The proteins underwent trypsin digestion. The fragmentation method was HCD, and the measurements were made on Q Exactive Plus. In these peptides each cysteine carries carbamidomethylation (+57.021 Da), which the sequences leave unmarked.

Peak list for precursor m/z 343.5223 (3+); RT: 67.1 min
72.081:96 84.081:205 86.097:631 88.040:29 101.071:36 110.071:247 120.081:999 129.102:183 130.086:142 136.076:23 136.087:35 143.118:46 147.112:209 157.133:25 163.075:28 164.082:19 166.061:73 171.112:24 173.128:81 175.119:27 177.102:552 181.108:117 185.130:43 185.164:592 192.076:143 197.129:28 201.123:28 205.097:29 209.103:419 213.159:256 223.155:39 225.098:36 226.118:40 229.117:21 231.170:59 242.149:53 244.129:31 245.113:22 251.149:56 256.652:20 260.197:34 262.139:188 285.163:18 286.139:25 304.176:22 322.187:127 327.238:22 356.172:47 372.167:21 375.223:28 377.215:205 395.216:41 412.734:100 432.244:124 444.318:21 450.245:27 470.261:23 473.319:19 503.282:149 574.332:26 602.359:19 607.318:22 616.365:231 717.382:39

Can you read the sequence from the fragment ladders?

The precursor ion at m/z 343.5223 carries charge 3+, so its neutral mass is 1027.545 Da.

From a start of water plus a proton (19.018), the y ions read from the C-terminal end:
y1 147.112: +128.094 = K
y2 262.139: +115.027 = D
y3 375.223: +113.084 = L/I
y4 432.244: +57.021 = G
y5 503.282: +71.038 = A
y6 616.365: +113.083 = L/I
The last y ion falls 412.19 short of MH+, which corresponds to a stretch of undetermined residues

That gives <412.19>LAGLDK; these steps do not settle the rest. Read L as L or I.

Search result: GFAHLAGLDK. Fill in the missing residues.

412.19 = GFAH (calculated 412.186)
Peptide mass: 1027.545 Da (calculated).

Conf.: 0.99
Peaks accounted for: y1 at 147.112; y2 at 262.139; y3 at 375.223; y4 at 432.244; y5 at 503.282; y6 at 616.365; y7^2 at 377.215; y8^2 at 412.734; b2 at 205.097; y1-H2O at 129.102; y1-NH3 at 130.086; y2-H2O at 244.129; y2-NH3 at 245.113; a2 at 177.102; internal GL-CO at 143.118; internal LA-CO at 157.133; internal GL at 171.112; internal AH-CO at 181.108; internal LA at 185.130; internal LD-CO at 201.123; internal AH at 209.103; internal HL-CO at 223.155; internal LD at 229.117; internal LAG at 242.149; internal HL at 251.149; internal GLD at 286.139; internal AHL at 322.187; internal FAH at 356.172; imm K-NH3 at 84.081; imm L/I at 86.097; imm D at 88.040; imm H at 110.071; imm F at 120.081